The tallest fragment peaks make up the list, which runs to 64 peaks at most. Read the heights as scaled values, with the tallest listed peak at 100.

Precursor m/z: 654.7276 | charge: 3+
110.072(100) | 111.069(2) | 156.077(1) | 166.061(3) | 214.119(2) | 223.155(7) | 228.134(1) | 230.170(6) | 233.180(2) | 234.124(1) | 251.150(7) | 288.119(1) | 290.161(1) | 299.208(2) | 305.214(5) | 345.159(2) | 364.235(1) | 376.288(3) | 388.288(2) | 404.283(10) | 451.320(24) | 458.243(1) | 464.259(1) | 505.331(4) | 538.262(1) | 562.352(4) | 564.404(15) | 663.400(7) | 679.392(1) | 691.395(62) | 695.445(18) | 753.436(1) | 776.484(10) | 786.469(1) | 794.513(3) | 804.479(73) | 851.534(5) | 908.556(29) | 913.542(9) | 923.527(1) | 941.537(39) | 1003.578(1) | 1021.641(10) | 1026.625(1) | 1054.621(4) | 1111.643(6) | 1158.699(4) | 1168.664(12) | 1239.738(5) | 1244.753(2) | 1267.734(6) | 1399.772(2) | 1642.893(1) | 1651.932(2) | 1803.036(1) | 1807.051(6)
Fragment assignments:
451.320,y1 +K[+304.2071]
564.404,y2 +L
695.445,y3 +M
794.513,y4 +V
851.534,y5 +G
908.556,y6 +G
1021.641,y7 +I
1158.699,y8 +H
404.283,b1 +[+304.2071]-V
505.331,b2 +T
562.352,b3 +G
691.395,b4 +E
804.479,b5 +I
941.537,b6 +H
1054.621,b7 +I
1111.643,b8 +G
1168.664,b9 +G
1267.734,b10 +V
786.469,b5-H2O
923.527,b6-H2O
376.288,a1
663.400,a4
776.484,a5
913.542,a6
1026.625,a7
1239.738,a10
214.119,internal-GGV
223.155,internal-IH-CO
228.134,internal-IGG
251.150,internal-IH
288.119,internal-TGE
345.159,internal-GGVM
364.235,internal-IHI
110.072,immonium H
305.214,cleaved tag
Best match: [+304.2071]-VTGEIHIGGVMLK[+304.2071] - almost certain
Molecular formula: C76[13C]14H154N18[15N]4O23S
Matched intensity: 92%
Backbone bonds with an ion: 12 of 12
Neutral mass: 1961.161 Da

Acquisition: The sample was obtained from Python bivittatus. Sample conditions: material: heart ventricle tissue; mixed: pooled feeding timepoints (TMT multiplex). The protein sample was treated with trypsin for digestion. Mass spectrometer: Q Exactive HF-X. Multiply charged fragments may be listed at their singly charged m/z, since the data were charge-deconvoluted.